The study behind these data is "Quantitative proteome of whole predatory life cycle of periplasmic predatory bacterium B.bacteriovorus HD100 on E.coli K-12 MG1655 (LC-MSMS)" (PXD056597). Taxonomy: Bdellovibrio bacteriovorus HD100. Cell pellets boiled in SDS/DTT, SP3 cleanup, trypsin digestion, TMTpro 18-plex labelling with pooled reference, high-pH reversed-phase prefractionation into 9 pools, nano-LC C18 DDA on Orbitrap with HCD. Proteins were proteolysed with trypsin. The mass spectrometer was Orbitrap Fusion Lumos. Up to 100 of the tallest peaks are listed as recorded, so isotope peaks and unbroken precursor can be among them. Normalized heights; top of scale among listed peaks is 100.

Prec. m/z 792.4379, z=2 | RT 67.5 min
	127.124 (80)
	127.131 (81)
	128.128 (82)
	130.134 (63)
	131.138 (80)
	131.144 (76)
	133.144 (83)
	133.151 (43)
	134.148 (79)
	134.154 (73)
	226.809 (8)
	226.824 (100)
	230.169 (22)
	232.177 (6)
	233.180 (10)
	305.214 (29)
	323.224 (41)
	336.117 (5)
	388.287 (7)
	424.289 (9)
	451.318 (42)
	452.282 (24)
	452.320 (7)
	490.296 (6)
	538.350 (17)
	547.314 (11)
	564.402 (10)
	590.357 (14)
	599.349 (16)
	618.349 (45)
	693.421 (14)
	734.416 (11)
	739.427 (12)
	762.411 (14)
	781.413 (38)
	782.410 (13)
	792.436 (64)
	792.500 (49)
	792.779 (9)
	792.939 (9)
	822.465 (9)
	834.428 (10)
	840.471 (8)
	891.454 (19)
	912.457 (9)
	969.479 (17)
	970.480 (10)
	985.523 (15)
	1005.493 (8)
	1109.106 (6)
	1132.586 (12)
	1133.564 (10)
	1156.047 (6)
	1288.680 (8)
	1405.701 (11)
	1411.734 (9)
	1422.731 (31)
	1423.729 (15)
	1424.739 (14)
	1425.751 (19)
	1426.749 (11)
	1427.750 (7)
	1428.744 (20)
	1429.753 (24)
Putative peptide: [TMTpro]-FFYENQK[TMTpro], firm
Chemical formula: C63[13C]14H112N12[15N]4O19
Calculated monoisotopic mass: 1582.8641 Da
Precursor mass error: -1.8 ppm
Matched intensity: 61%
Bonds covered: 6 of 6
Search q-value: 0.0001
Protein match: 5'-nucleotidase (Bd3551, Q6MHJ1)
Position in protein: 249-255
Taxon: Bdellovibrio bacteriovorus
Order not fixed by the main ion series: none
Identified fragments:
mz,ion
451.318,y1
693.421,y3
822.465,y4
985.523,y5
1132.586,y6
452.282,b1
599.349,b2
762.411,b3
891.454,b4
1005.493,b5
1133.564,b6
424.289,a1
734.416,a3
792.436,precursor++
305.214,cleaved tag
127.124,reporter
127.131,reporter
128.128,reporter
130.134,reporter
131.138,reporter
131.144,reporter
133.144,reporter
133.151,reporter
134.148,reporter
134.154,reporter
452.320,y1 isotope
792.939,precursor++ isotope